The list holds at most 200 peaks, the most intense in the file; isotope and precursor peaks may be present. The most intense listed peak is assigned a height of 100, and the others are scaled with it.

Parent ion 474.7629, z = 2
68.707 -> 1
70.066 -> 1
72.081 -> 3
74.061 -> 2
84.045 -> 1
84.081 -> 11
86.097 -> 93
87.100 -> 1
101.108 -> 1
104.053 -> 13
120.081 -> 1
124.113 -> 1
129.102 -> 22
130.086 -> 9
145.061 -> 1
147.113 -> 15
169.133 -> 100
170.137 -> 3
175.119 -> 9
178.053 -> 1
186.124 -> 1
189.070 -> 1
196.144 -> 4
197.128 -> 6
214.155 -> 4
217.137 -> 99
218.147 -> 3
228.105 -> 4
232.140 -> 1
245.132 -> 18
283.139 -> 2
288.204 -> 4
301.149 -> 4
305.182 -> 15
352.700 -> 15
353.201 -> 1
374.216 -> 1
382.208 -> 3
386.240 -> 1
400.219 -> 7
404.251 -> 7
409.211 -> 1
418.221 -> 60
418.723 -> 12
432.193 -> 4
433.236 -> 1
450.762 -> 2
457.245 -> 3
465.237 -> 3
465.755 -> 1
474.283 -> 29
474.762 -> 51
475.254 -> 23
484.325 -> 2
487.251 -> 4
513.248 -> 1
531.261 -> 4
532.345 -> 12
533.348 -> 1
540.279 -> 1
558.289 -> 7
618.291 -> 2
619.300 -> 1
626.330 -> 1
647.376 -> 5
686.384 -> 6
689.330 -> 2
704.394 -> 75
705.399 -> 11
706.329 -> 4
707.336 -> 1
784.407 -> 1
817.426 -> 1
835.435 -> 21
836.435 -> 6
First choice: LMGDKVSAK
Reliability: very high, 99%
Error: +0.3 ppm
Intensity explained: 72%
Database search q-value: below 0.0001
Residues the ladder does not order: none
Marked peaks: 72.081 = imm V, 84.081 = imm K-NH3, 86.097 = imm L/I, 87.100 = imm L/I 13C, 101.108 = imm K, 104.053 = imm M, 129.102 = y1-H2O, 130.086 = y1-NH3, 147.113 = y1, 189.070 = internal MG, 217.137 = a2, 218.147 = y2, 245.132 = b2, 301.149 = internal GDK, 305.182 = y3, 352.700 = y7(2+), 353.201 = y7(2+) 13C, 386.240 = y4-H2O, 400.219 = internal GDKV, 404.251 = y4, 409.211 = y8-H2O(2+), 418.221 = y8(2+), 418.723 = y8(2+) 13C, 432.193 = internal MGDK, 465.755 = prec-H2O(2+), 474.762 = prec(2+), 532.345 = y5, 533.348 = y5 13C, 626.330 = b6-H2O, 647.376 = y6, 686.384 = y7-H2O, 704.394 = y7, 705.399 = y7 13C, 784.407 = b8-H2O, 817.426 = y8-H2O, 835.435 = y8, 836.435 = y8 13C

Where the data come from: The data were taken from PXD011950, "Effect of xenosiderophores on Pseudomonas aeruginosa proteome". The sample analysed here came from Pseudomonas aeruginosa PAO1. Conditions of this sample: strain: PAO1; material: cell lysate; medium: iron-starvation medium. Digest: trypsin. Tandem mass spectra were obtained on Q Exactive.